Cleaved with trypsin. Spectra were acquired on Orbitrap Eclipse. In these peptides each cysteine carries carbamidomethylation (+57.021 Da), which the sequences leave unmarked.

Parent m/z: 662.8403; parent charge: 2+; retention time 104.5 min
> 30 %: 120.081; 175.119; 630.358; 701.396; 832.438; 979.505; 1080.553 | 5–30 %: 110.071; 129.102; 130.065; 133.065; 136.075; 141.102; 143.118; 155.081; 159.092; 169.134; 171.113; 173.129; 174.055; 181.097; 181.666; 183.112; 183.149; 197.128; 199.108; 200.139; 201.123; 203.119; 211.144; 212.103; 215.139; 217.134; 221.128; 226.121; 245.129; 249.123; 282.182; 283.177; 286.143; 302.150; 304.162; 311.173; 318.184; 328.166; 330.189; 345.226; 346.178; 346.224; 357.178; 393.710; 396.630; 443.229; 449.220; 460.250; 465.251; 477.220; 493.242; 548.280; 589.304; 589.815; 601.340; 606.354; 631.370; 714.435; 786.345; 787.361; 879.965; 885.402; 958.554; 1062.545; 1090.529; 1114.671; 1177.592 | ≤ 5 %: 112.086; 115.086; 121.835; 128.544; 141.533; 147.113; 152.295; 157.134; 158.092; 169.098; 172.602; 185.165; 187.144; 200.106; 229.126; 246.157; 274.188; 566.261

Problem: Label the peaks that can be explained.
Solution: 175.119 y1, 274.188 y2, 345.226 y3, 460.250 y4, 630.358 y6, 701.396 y7, 832.438 y8, 979.505 y9, 1080.553 y10, 589.304 y11(2+), 245.129 b2, 346.178 b3, 493.242 b4, 158.092 y1-NH3, 443.229 y4-NH3, 1062.545 y10-H2O, 328.166 b3-H2O, 217.134 a2, 318.184 a3, 465.251 a4, 143.118 int GI-CO, 171.113 int GI, 181.097 int PT-H2O, 199.108 int PT, 221.128 int TF-CO, 249.123 int TF, 357.178 int AGID, 477.220 int PTFM, 112.086 Imm-R-NH3, 120.081 Imm-F

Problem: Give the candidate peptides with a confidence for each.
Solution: FPTFMAGIDAVR
Match confidence: 0.99

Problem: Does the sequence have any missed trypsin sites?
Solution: There are none.

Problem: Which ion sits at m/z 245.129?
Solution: The peak at m/z 245.129 belongs to b2, i.e. the first 2 residues (FP), charge 1+.

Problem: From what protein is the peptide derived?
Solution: Putative pterin-4-alpha-carbinolamine dehydratase (Rv1159A, P9WI93), residues 32 to 43.